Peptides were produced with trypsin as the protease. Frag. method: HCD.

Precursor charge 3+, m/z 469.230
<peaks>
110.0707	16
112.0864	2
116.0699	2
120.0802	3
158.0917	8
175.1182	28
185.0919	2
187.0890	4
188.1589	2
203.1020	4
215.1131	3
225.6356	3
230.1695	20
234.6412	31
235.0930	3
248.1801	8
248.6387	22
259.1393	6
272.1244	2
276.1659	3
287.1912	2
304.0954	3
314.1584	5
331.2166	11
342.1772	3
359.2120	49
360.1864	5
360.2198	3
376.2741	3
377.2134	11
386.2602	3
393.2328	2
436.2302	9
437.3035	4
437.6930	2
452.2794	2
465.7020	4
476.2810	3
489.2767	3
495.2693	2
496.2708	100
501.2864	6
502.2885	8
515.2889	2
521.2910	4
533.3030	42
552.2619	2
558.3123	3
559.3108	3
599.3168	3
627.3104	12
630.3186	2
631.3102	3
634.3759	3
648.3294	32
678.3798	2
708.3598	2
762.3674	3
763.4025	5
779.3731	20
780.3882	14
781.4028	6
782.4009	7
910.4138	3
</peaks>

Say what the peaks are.
- imm. H, 110.0707
- imm. R-NH3, 112.0864
- y1-NH3, 158.0917
- y1, 175.1182
- int(TT-H2O), 185.0919
- int(TT), 203.1020
- cleaved tag, 230.1695
- b2²⁺, 248.6387
- y2-NH3, 259.1393
- int(DGV), 272.1244
- y2, 276.1659
- int(MDG), 304.0954
- b3²⁺, 314.1584
- a1, 331.2166
- b1, 359.2120
- y3-NH3, 360.1864
- y3, 377.2134
- b6²⁺, 465.7020
- y4, 476.2810
- b2, 496.2708
- y5-H2O, 515.2889
- y5, 533.3030
- a3, 599.3168
- b3, 627.3104
- y6-H2O, 630.3186
- y6, 648.3294
- y7, 779.3731
- y8, 910.4138

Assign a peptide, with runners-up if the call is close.
[TMT6plex]-EHMMDGVTTR (secure)

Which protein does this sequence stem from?
Protein kinase C alpha type (PRKCA, P17252, Homo sapiens), residues 487 to 496 (other genes whose proteins hold it: 1).